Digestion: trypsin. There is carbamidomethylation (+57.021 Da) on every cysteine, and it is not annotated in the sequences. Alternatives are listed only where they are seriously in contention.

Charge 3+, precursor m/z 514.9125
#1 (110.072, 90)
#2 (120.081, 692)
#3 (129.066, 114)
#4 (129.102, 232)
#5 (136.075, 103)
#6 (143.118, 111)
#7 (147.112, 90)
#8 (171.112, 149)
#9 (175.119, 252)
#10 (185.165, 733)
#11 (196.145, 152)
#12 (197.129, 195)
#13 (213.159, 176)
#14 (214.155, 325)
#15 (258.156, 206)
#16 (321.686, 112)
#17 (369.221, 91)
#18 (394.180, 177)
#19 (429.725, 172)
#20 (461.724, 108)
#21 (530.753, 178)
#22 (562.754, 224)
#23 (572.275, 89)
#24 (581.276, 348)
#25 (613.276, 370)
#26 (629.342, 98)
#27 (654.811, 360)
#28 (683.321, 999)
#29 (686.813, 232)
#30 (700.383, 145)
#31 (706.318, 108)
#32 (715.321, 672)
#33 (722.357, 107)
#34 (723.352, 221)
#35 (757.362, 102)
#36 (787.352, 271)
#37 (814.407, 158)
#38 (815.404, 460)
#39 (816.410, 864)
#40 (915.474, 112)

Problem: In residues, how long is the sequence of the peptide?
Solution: 13 residues long.

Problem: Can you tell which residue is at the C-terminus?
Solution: Arginine, i.e. R.

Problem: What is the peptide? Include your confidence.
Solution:
1. LGFTSDTDRVEM(+15.99)R: 99%

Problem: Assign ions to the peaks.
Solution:
* 120.081 = imm. F
* 143.118 = a2
* 171.112 = b2
* 175.119 = y1
* 258.156 = y2-CH4SO
* 429.725 = y7-CH4SO++
* 461.724 = y7++
* 530.753 = y9-CH4SO++
* 562.754 = y9++
* 581.276 = y10-CH4SO++
* 613.276 = y10++
* 654.811 = y11-CH4SO++
* 683.321 = y12-CH4SO++
* 686.813 = y11++
* 706.318 = y12-H2O++
* 715.321 = y12++